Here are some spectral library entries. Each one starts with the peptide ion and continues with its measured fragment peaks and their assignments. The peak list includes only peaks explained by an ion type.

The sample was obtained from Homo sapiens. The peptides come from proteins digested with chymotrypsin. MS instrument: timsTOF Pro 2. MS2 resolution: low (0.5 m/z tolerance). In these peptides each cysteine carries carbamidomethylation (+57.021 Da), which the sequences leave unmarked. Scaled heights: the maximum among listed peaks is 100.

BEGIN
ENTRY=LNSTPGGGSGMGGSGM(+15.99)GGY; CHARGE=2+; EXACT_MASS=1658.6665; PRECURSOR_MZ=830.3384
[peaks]
228.17/15 b2
296.15/26 y3
398.23/89 b4-H2O
416.24/80 b4
417.24/7 b4+i
443.19/17 y4
500.21/24 y5
501.21/8 y5+i
553.31/8 b6-NH3
570.31/12 b6
644.25/24 y7
667.34/8 b8-NH3
684.35/17 b8
701.27/100 y8
702.27/21 y8+i
771.37/11 b9
821.34/19 p-H2O^2
832.42/18 y9
889.32/40 y10
890.32/14 y10+i
941.40/8 b11-H2O
959.42/24 b11
960.43/18 b11+i
976.34/7 y11
1015.35/8 y12-H2O
1033.35/8 y12
1073.45/9 b13
1147.39/10 y14
1244.44/91 y15
1245.44/45 y15+i
END
Posterior probability: 99%